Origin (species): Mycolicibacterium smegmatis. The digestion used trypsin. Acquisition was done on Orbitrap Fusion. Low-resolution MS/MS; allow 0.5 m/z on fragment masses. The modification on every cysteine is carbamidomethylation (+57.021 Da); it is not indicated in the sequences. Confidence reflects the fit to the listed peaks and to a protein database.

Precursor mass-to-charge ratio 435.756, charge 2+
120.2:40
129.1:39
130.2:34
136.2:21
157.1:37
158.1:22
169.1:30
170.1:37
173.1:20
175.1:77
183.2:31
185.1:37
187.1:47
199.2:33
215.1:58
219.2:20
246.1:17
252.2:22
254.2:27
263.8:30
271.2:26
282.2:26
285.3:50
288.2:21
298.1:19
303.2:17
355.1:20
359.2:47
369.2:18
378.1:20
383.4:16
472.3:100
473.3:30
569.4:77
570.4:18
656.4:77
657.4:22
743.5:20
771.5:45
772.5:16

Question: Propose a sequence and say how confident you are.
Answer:
1) VDSPLALR 99%

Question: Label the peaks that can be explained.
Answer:
y4: 472.3
y6: 656.4
y5: 569.4
y1: 175.1
b2: 215.1
y5^2: 285.3
a2: 187.1
y3: 359.2
y7: 771.5
y1-H2O: 157.1
y4 13C: 473.3
y2-NH3: 271.2
y6 13C: 657.4
y2: 288.2
y5 13C: 570.4
y7 13C: 772.5

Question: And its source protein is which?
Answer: Hydrolase, alpha/beta fold family protein (MSMEG_1352, A0QS51), residues 79 to 86.